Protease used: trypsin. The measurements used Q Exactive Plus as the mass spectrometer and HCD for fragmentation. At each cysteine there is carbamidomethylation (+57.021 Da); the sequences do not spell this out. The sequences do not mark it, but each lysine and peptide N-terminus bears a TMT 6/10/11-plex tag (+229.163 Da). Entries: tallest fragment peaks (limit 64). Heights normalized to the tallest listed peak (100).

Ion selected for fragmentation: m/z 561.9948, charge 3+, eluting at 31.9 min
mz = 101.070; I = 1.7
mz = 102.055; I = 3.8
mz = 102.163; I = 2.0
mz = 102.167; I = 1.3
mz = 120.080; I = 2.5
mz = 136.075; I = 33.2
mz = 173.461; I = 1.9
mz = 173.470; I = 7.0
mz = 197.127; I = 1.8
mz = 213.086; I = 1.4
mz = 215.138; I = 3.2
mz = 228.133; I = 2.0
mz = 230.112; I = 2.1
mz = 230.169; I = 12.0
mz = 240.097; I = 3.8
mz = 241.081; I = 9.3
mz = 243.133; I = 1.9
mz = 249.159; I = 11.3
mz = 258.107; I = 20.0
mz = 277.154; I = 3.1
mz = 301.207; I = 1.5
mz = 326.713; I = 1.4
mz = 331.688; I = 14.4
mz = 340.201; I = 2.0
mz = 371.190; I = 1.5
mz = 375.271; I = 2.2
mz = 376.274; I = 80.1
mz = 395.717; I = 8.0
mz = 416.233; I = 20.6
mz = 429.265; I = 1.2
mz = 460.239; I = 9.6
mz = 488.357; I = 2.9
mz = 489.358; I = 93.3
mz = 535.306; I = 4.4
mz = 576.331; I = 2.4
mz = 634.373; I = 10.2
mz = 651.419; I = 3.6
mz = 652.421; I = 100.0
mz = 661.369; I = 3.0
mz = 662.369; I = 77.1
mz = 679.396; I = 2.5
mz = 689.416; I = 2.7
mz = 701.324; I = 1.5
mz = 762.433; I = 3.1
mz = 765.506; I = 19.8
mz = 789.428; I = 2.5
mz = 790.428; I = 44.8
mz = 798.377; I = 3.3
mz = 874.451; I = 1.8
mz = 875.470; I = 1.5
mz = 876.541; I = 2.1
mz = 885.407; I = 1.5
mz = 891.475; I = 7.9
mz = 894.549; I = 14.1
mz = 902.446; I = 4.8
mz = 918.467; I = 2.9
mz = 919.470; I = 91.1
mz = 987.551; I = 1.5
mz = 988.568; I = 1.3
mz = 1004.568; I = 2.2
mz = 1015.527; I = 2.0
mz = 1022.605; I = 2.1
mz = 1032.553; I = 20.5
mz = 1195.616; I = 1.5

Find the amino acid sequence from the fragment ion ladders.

Given a precursor m/z of 561.9948 and a charge of 3+, the neutral mass equals 1682.963 Da.

The y ions, taken from the C-terminus, build up from water plus a proton (19.018):
y1 376.274: +357.256 = K(+229.16)
y2 489.358: +113.084 = L/I
y3 652.421: +163.063 = Y
y4 765.506: +113.085 = L/I
y5 894.549: +129.043 = E
y6 1022.605: +128.056 = Q
Final y -> MH+: 661.36 = an unread stretch

From a start of one proton (1.007), the b ions read from the N-terminal end:
b1 301.207: +300.200 = A with the terminal +229.16
b2 416.233: +115.026 = D
b4 662.369: +246.136 = a gap that may be F + V (this step gives no order)
b5 790.428: +128.059 = Q
b6 919.470: +129.042 = E
b7 1032.553: +113.083 = L/I
b8 1195.616: +163.063 = Y
Last b ion to whole peptide (MH+, less water): 470.34 = a gap that may be K(+229.16) + L/I (this step gives no order)

These singly charged ions give only part of the sequence: AD<gap 246.136>QELYLK. Each L may be isoleucine.

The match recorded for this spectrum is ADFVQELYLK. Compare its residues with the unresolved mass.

FV weighs 246.137, for the gap of 246.136.
The peptide's calculated mass is 1682.965 Da.

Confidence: secure
Peak assignments: 376.274 y1 +K | 489.358 y2 +L | 652.421 y3 +Y | 326.713 y3++ | 765.506 y4 +L | 894.549 y5 +E | 1022.605 y6 +Q | 301.207 b1 +A | 416.233 b2 +D | 662.369 b4 +FV | 790.428 b5 +Q | 919.470 b6 +E | 1032.553 b7 +L | 1195.616 b8 +Y | 876.541 y5-H2O | 902.446 b6-NH3 | 1015.527 b7-NH3 | 535.306 a3 | 634.373 a4 | 762.433 a5 | 891.475 a6 | 215.138 internal EL-CO | 228.133 internal VQ | 230.112 internal QE-CO | 240.097 internal QE-H2O | 243.133 internal EL | 249.159 internal LY-CO | 258.107 internal QE | 277.154 internal LY | 371.190 internal QEL | 101.070 Imm-Q | 102.055 Imm-E | 120.080 Imm-F | 136.075 Imm-Y | 230.169 intact tag